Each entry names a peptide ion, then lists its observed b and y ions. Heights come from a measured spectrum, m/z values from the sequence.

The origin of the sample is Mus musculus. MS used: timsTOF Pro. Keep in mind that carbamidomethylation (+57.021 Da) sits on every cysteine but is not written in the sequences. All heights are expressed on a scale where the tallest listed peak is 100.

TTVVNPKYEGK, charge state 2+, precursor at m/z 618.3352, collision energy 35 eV
302.171 (47.7) b3
401.239 (53.9) b4
496.240 (35.4) y4
624.335 (28.5) y5
721.388 (100.0) y6
835.431 (47.7) y7
903.493 (42.3) b8
934.499 (51.6) y8
1032.536 (15.4) b9
1033.568 (34.6) y9

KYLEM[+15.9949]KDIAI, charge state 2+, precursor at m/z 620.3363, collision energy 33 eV
405.250 (100.0) b3
431.250 (33.9) y4
534.292 (47.6) b4
559.345 (19.4) y5
681.328 (17.7) b5
706.380 (38.7) y6
809.423 (29.8) b6
835.423 (48.4) y7
924.450 (45.2) b7
948.507 (37.1) y8
1037.534 (62.1) b8

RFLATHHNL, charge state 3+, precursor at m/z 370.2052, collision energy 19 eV
304.177 (36.0) b2
311.159 (60.0) y5^2
383.204 (60.8) y3
417.261 (41.6) b3
432.235 (53.6) b7^2
488.298 (48.0) b4
489.257 (62.4) b8^2
520.263 (40.0) y4
589.346 (54.4) b5
621.310 (16.0) y5
692.347 (64.0) y6
726.405 (100.0) b6

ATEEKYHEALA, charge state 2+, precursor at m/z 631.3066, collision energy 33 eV
403.219 (81.2) y4
431.177 (100.0) b4
540.278 (71.8) y5
559.272 (54.1) b5
703.341 (60.0) y6
722.336 (21.2) b6
831.436 (62.4) y7
859.394 (64.7) b7
960.479 (31.8) y8
988.437 (74.1) b8
1059.474 (90.6) b9
1089.521 (45.9) y9

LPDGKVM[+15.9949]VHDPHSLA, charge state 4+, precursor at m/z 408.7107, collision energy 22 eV
388.688 (79.2) y7^2
427.230 (93.1) y4
497.263 (37.4) b9^2
511.740 (70.5) y9^2
524.283 (95.7) y5
554.776 (66.1) b10^2
561.274 (66.9) y10^2
603.303 (60.0) b11^2
639.310 (65.2) y6
653.832 (47.8) y12^2
671.832 (33.0) b12^2
711.346 (100.0) y13^2
715.348 (9.6) b13^2
776.369 (40.0) y7
875.437 (30.4) y8
1022.472 (9.6) y9

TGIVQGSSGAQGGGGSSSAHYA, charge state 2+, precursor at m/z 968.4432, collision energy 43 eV
371.229 (47.0) b4
390.177 (16.7) y3
461.214 (31.8) y4
499.287 (86.4) b5
548.246 (54.5) y5
556.309 (34.8) b6
635.278 (15.9) y6
643.341 (100.0) b7
722.310 (34.8) y7
730.373 (55.3) b8
779.332 (34.8) y8
787.394 (29.5) b9
836.353 (48.5) y9
858.432 (14.4) b10
950.396 (46.2) y11
986.490 (43.9) b11
1078.455 (13.6) y12
1100.533 (34.1) b13

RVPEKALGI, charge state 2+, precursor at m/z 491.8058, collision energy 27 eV
302.207 (54.9) y3
353.230 (86.8) b3
482.272 (60.4) b4
501.340 (53.9) y5
610.367 (100.0) b5
681.404 (92.3) b6
727.435 (57.1) y7
794.488 (67.0) b7
851.510 (71.4) b8

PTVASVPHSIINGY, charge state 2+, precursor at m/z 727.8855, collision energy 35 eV
298.176 (52.7) b3
353.146 (100.0) y3
369.213 (54.4) b4
456.245 (54.4) b5
555.314 (8.0) b6
579.314 (55.4) y5
789.425 (47.3) b8
900.457 (10.7) y8

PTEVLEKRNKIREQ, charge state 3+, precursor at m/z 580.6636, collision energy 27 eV
536.323 (100.0) y8^2
540.303 (36.0) b5
545.304 (8.8) y4
600.844 (48.8) y9^2
657.386 (79.2) y10^2
669.345 (28.0) b6
706.920 (65.6) y11^2
771.442 (97.6) y12^2
787.442 (51.2) y6
821.965 (32.8) y13^2

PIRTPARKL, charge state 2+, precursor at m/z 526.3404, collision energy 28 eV
367.245 (85.7) b3
416.298 (30.0) y3
468.293 (61.4) b4
487.335 (30.0) y4
584.388 (100.0) y5
636.383 (72.9) b6
685.436 (85.7) y6
792.484 (58.6) b7
920.579 (78.6) b8
954.621 (35.7) y8